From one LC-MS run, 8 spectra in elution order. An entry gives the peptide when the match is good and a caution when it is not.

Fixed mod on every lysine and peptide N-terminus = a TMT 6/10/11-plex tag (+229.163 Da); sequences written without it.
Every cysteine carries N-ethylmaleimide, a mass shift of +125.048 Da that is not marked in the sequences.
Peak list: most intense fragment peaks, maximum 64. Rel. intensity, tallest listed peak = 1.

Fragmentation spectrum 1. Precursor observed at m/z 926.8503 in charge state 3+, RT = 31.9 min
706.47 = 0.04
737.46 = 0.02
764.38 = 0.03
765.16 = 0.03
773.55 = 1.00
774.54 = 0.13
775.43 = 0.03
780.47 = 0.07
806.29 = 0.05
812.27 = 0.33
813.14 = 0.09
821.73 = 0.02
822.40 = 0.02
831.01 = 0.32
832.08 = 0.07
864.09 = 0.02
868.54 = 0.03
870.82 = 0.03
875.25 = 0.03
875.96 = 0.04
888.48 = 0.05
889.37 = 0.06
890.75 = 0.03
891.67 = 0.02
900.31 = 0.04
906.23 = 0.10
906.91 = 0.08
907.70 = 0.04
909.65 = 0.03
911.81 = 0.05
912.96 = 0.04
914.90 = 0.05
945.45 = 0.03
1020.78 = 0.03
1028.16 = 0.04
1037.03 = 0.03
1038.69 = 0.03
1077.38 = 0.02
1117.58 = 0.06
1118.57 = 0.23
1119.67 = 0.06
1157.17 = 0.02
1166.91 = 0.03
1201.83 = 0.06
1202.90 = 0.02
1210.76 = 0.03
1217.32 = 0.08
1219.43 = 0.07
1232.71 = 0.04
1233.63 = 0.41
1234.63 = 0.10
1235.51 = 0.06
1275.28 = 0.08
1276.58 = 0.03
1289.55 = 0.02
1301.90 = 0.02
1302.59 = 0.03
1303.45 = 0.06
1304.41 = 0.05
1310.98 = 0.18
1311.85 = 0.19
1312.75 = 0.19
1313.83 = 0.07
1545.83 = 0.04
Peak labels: y4 (706.47); y12 (1545.83); y12(2+) (773.55); y13(2+) +N[+0.9840] (831.01); y14(2+) +D (888.48); y16(2+) +TK (1117.58); y18(2+) +TV (1217.32); y18(3+) (812.27); b6 (1118.57); b7 +N[+0.9840] (1233.63); b10(2+) +GIR (780.47); b15(2+) (1037.03); b13-18(2+) (906.91); b6 13C (1119.67); b7 13C (1234.63)
Candidate: DTVTKDN[+0.9840]GIRPSSLEQMAK
Posterior probability: 0.98
Calculated monoisotopic mass: 2777.5202 Da

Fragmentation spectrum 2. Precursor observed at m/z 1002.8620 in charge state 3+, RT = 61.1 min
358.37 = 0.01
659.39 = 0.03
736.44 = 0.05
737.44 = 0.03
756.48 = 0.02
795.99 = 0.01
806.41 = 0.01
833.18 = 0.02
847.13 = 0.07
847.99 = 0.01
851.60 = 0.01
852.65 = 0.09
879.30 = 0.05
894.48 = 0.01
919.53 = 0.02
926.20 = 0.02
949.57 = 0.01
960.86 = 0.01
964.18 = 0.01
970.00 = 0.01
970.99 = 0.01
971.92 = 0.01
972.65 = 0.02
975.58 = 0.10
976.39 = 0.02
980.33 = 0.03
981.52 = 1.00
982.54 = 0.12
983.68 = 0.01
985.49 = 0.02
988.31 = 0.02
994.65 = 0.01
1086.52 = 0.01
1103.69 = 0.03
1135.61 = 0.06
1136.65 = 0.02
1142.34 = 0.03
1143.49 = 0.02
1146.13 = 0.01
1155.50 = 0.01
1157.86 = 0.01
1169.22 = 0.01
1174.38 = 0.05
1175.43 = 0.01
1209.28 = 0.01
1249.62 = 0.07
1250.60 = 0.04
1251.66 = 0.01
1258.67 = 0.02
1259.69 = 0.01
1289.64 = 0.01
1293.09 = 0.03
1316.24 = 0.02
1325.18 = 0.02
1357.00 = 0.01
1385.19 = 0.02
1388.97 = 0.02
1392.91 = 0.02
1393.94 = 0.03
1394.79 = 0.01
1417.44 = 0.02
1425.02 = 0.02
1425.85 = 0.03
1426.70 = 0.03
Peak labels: y4 (736.44); y11(2+) (852.65); y16(2+) (1174.38); b4 (659.39); b11(2+) (879.30); y4 13C (737.44)
Candidate: QATEGPCNM[+15.9949]PKPGMLDFVNK with an M+1 precursor
Posterior probability: 0.85
Runners-up: another sequence or form, 0.15
Calculated monoisotopic mass: 3004.5429 Da

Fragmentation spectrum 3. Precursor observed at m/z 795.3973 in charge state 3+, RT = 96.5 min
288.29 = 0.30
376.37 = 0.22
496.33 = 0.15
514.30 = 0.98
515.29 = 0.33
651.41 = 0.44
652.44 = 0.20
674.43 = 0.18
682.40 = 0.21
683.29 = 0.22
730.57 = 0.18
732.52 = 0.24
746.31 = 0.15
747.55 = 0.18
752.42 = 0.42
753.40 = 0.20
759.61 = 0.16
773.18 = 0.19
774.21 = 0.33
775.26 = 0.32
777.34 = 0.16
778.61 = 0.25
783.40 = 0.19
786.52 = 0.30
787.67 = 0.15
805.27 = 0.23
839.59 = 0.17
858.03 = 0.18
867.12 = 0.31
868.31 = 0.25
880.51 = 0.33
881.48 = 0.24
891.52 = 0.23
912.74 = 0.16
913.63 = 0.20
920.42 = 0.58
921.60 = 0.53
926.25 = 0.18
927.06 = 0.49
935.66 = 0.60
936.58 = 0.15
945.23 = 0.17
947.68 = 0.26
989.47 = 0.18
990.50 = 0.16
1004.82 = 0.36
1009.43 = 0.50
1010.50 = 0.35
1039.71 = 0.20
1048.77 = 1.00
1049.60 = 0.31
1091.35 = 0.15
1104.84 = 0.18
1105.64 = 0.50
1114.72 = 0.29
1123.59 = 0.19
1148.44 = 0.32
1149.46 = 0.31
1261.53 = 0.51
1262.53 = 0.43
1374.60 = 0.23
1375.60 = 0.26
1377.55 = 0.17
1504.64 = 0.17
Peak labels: y2 +IR (288.29); y4 +PE (514.30); y5 +H (651.41); y6 +T (752.42); y7 +Q (880.51); y8 +E (1009.43); y11(2+) +CLI (732.52); y13(2+) +VD (839.59); b5 (920.42); b6 +C (1148.44); b7 +L (1261.53); b8 +I (1374.60); b11(2+) +EQT (867.12); b12(2+) +H (935.66); b14(2+) +PE (1048.77); b15(2+) +I (1104.84); b11-18(2+) (858.03); b14-18(2+) (1039.71); y4-18 or y8-18(2+) (496.33); y4 13C (515.29); y5 13C (652.44); y6 13C (753.40); y7 13C (881.48); y8 13C (1010.50); b7 13C (1262.53)
Candidate: TCFVDCLIEQTHPEIR with an M+1 precursor
Posterior probability: 0.99
Calculated monoisotopic mass: 2382.1551 Da

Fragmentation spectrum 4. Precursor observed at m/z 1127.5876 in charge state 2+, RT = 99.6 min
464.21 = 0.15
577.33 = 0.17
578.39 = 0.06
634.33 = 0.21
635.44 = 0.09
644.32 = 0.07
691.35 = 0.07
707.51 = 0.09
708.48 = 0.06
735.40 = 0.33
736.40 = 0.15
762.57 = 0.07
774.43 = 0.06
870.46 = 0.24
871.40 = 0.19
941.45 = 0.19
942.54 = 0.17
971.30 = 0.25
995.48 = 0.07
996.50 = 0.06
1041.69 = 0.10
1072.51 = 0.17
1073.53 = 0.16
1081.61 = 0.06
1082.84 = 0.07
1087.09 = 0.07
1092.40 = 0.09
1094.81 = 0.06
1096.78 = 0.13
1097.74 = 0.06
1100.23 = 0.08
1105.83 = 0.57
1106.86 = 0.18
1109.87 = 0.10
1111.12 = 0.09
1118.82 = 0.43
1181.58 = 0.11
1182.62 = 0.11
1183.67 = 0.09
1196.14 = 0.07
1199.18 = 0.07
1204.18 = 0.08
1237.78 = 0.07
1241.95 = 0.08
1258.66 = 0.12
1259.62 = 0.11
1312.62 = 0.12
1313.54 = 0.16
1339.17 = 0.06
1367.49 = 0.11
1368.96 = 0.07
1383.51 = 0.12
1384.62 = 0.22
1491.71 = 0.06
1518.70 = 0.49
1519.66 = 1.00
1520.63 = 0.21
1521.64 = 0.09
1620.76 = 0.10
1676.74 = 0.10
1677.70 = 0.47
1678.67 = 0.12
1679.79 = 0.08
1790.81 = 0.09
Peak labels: y6 (644.32); y8 +PE (870.46); y9 +A (941.45); y10 +M (1072.51); y11 +W (1258.66); y13 +PY (1518.70); y15 +GT (1676.74); b2 +SF (464.21); b3 +I (577.33); b4 +G (634.33); b5 +T (735.40); b7 +PY (995.48); b8 +W (1181.58); b9 +M (1312.62); b10 +A (1383.51); b3 13C (578.39); b4 13C (635.44); b5 13C (736.40); y11 13C (1259.62)
Candidate: SFIGTPYWMAPEVAAVER with an M+1 precursor
Posterior probability: 0.99
Calculated monoisotopic mass: 2252.1503 Da

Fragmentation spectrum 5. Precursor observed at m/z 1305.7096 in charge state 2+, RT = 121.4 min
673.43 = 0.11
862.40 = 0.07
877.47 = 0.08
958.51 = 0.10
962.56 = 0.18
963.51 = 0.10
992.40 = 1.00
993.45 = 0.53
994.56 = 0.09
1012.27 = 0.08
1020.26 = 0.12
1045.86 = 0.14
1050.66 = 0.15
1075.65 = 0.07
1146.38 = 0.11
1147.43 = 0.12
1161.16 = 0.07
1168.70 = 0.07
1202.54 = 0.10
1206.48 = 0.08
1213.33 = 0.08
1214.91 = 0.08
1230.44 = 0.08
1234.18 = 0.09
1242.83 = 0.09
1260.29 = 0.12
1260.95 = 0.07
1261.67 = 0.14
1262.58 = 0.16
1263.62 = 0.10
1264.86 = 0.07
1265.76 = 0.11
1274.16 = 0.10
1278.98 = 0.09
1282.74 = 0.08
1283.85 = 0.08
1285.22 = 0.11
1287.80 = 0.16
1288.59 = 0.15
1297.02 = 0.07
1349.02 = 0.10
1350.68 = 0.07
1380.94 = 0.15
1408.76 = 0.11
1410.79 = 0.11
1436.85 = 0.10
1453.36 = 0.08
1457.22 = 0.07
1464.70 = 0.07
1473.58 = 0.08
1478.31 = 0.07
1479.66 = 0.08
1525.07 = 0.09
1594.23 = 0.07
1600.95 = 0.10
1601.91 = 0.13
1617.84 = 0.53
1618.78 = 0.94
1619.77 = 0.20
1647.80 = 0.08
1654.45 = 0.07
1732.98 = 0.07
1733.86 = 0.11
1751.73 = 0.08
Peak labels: y8 (962.56); y9 +I (1075.65); y10 +A (1146.38); y14 (1617.84); y15 +D (1732.98); b4 (673.43); b6 +GF (877.47); b7 +D (992.40); b9 +PL (1202.54); b13 (1647.80); y8 13C (963.51); b7 13C (993.45)
Candidate: TEVNGFDPLFNAITGLNGSGK with an M+1 precursor
Posterior probability: 0.65
Runners-up: TEVNGFDPLFNAITGLN[+0.9840]GSGK, 0.20; TEVNGFDPLFN[+0.9840]AITGLNGSGK, 0.05
Either deamidation, or the instrument picked a heavier isotope.

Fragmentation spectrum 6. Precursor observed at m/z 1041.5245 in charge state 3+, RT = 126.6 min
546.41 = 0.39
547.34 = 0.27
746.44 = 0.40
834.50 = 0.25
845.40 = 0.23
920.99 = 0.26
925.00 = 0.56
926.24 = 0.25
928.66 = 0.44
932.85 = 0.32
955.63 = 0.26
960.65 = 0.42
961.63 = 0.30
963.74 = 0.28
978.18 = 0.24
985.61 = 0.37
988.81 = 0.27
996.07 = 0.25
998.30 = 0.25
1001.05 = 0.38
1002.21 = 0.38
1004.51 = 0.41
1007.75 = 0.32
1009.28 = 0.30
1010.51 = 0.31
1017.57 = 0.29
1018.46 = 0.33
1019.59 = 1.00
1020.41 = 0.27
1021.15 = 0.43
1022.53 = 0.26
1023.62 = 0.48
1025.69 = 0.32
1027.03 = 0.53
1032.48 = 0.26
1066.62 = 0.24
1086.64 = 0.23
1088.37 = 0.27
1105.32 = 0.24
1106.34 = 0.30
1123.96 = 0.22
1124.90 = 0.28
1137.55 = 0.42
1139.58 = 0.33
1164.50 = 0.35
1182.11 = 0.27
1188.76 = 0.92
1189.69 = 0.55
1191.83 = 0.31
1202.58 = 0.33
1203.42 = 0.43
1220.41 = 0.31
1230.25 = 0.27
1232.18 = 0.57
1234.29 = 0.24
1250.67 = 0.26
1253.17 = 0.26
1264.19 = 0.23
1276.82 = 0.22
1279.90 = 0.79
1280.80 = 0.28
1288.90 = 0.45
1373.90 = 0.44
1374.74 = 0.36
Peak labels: y3 +GIK (546.41); y5 +SI (746.44); y6 +V (845.40); y7 +D (960.65); y8 +G (1017.57); y20(2+) (1230.25); b6 (928.66); b15(2+) (988.81); b18(2+) +Q[+0.9840]GD (1139.58); y7 13C (961.63)
Candidate: AHEPTYFTVDCTEAGQ[+0.9840]GDVSIGIK
Posterior probability: 0.50
Runners-up: AHEPTYFTVDCTEAGQGDVSIGIK with an M+1 precursor, 0.35
Either deamidation, or the instrument picked a heavier isotope.

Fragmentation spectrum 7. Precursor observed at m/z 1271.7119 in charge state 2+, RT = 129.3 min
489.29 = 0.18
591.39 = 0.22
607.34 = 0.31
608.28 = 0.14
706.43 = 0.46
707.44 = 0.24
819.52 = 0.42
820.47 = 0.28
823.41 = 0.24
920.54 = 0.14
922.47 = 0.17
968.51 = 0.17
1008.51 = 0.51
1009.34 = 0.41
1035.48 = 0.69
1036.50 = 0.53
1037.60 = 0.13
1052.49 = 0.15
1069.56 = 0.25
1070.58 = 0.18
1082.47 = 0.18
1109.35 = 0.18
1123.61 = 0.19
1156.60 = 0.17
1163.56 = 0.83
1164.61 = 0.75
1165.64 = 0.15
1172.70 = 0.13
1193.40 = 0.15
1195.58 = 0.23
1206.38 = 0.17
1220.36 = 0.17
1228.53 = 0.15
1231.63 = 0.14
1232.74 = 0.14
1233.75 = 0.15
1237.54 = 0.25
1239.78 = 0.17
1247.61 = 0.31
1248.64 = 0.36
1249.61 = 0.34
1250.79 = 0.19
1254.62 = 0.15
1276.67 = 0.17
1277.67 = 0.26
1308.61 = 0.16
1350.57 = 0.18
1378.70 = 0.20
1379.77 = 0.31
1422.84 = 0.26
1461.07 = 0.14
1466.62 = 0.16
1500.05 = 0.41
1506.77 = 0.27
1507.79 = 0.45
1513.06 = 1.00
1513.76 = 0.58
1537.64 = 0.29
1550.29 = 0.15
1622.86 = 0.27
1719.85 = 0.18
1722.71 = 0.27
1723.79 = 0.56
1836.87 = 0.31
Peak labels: y3 +SQK (591.39); y5 +TM (823.41); y6 +V (922.47); y7 +F (1069.56); y10 +IPV (1378.70); y11 +Q (1506.77); y13 +TD (1722.71); b3 +DVY (607.34); b4 +V (706.43); b5 +I (819.52); b6 +T (920.54); b7 +D (1035.48); b8 +Q (1163.56); b9 +I (1276.67); y7-17 (1052.49); b3 13C (608.28); b4 13C (707.44); b5 13C (820.47); b7 13C (1036.50); y7 13C (1070.58); b8 13C (1164.61)
Candidate: DVYVITDQIPVFVTMSQK with an M+1 precursor
Posterior probability: 0.55
Runners-up: DVYVITDQ[+0.9840]IPVFVTMSQK, 0.40
Either deamidation, or the instrument picked a heavier isotope.

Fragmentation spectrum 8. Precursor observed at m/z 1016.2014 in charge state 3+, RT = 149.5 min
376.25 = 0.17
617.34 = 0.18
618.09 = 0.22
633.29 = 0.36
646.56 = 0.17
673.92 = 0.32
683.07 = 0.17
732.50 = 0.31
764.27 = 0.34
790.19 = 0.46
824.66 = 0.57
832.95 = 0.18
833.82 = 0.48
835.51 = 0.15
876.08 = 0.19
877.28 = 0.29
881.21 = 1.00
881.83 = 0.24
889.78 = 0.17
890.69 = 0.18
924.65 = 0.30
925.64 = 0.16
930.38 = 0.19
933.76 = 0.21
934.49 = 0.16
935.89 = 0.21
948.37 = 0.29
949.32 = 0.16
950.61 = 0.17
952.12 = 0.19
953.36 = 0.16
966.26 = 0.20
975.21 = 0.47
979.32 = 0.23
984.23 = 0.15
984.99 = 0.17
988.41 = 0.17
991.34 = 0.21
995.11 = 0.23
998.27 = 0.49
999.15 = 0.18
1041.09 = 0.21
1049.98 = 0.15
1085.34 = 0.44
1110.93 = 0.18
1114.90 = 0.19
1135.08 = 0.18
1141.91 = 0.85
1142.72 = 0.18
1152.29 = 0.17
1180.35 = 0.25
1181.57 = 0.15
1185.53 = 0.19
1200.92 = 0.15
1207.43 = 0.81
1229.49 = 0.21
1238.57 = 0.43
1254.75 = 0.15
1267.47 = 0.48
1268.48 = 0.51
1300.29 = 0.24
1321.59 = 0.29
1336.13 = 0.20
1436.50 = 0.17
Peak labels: y4 (633.29); y5 +M (764.27); y6 +L (877.28); y7 +A (948.37); y9 +TM (1180.35); y10 +S (1267.47); b5(2+) (376.25); b12(2+) (683.07); b13(2+) +V (732.50); b14(2+) +D (790.19); b15(2+) +S (833.82); b17(2+) +IS (933.76); b19(2+) +TM (1049.98); b20(2+) +A (1085.34); b21(2+) +L (1141.91); b22(2+) +M (1207.43); b23(2+) +C (1321.59); b25(2+) +TE (1436.50); y7-18 (930.38); b17-18(2+) (924.65); b18(2+) or y17(2+) (984.23); y7 13C (949.32)
Candidate: LGTLHGGLTATLVDSISTMALMCTER with an M+1 precursor
Posterior probability: 0.99
Calculated monoisotopic mass: 3044.5548 Da

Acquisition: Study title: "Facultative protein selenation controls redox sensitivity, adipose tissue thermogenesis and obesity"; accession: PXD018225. Sampled organism(s): Mus musculus. Cleavage enzyme: trypsin. Precursors were fragmented using CID; instrument: LTQ Orbitrap Velos. The fragment scans are low resolution (about ±0.5 m/z).